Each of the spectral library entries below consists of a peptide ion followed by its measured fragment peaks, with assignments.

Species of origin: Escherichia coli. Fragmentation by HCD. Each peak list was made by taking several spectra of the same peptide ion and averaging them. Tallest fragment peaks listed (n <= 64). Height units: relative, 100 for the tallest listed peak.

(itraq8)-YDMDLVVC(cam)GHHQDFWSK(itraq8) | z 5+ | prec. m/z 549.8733
103.055/5.1
104.054/47.7 <imm. M>
110.072/100.0 <imm. H>
129.103/5.3
130.066/69.3
132.082/16.3
133.044/7.0 <imm. C(cam)>
136.077/51.3 <imm. Y>
139.087/13.7
141.094/9.2
141.103/12.1
143.101/18.0
145.101/28.4
145.111/11.3
147.109/19.7
149.117/13.1
153.109/63.7
157.098/5.5
159.093/90.6 <imm. W>
161.112/5.3
163.099/4.9
163.112/9.7
165.119/5.7
166.103/10.4
169.134/18.3
170.061/5.1
171.077/10.7
171.150/13.2
175.120/11.6
185.166/15.5 <internal-LV-28>
197.129/10.0
201.124/32.6 <internal-DL-28>
201.184/51.8
203.185/14.7
205.191/19.1
213.161/8.2 <internal-LV>
219.081/17.1 <internal-DM-28>
219.194/42.7
221.195/11.8
223.202/14.5
229.120/24.6 <internal-DL>
247.076/22.1 <internal-DM>
266.127/7.6 <internal-HQ>
305.211/24.0 <cleaved tag>
323.223/9.1
328.188/7.1 <internal-DLV>
355.121/5.8 <internal-C(cam)GH>
360.161/6.8 <internal-MDL>
362.104/12.1 <internal-DMD>
381.153/6.9 <internal-HQD>
417.672/5.3
420.239/22.6
440.281/39.5 <a1>
451.318/54.4 <y1>
538.351/48.1 <y2>
575.233/4.9
583.304/74.1 <b2>
714.348/5.9 <b3>
724.433/7.2 <y3>
735.268/10.6
803.382/5.9 <y10^2>
829.372/38.3 <b4>
834.335/11.9
942.459/9.0 <b5>
Estimated probability: 99%

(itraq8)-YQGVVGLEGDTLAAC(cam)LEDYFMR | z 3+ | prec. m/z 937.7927
102.056/23.2 <imm. E>
110.072/11.4
133.044/25.4 <imm. C(cam)>
136.077/23.3 <imm. Y>
143.101/10.6
143.119/24.7 <internal-GL-28>
145.101/14.8
147.110/12.9
166.103/12.2
171.114/25.2 <internal-GL>
175.120/64.0 <y1>
180.119/38.9
187.145/14.1 <internal-TL-28>
199.073/13.2 <internal-DT-18>
201.185/22.6
215.141/15.7 <internal-TL>
217.084/22.2 <internal-DT>
219.195/26.9
232.076/12.0 <internal-AC(cam)>
243.135/18.1 <internal-LE>
244.131/22.9
246.129/22.8
256.095/16.4 <internal-GDT-18>
259.095/15.8
261.101/12.7
274.102/21.8 <internal-GDT>
284.089/13.2 <internal-EGD-18>
289.134/13.3 <y2-17>
300.157/17.5 <internal-GLE>
302.099/13.0 <internal-EGD>
303.114/13.2 <internal-AAC(cam)>
305.212/19.0 <cleaved tag>
306.161/24.6 <y2>
327.184/11.7
367.128/13.0
376.717/13.6
385.138/17.4
426.252/11.6
451.319/18.2
453.233/25.4 <y3>
454.764/25.5
468.277/49.5 <b1>
472.209/12.0
511.309/16.6
596.339/31.6 <b2>
616.296/76.4 <y4>
653.360/48.4 <b3>
712.377/18.8
724.431/24.9 <a4>
731.323/33.3 <y5>
752.427/100.0 <b4>
851.497/83.8 <b5>
860.363/37.9 <y6>
908.519/88.4 <b6>
973.455/34.2 <y7>
1021.602/48.2 <b7>
1133.485/49.8 <y8>
1150.646/34.9 <b8>
1204.521/67.3 <y9>
1275.559/66.0 <y10>
1322.700/17.7 <b10>
1388.654/15.1 <y11>
1405.742/19.2 <b11-18>
1423.753/14.5 <b11>
Estimated probability: 99%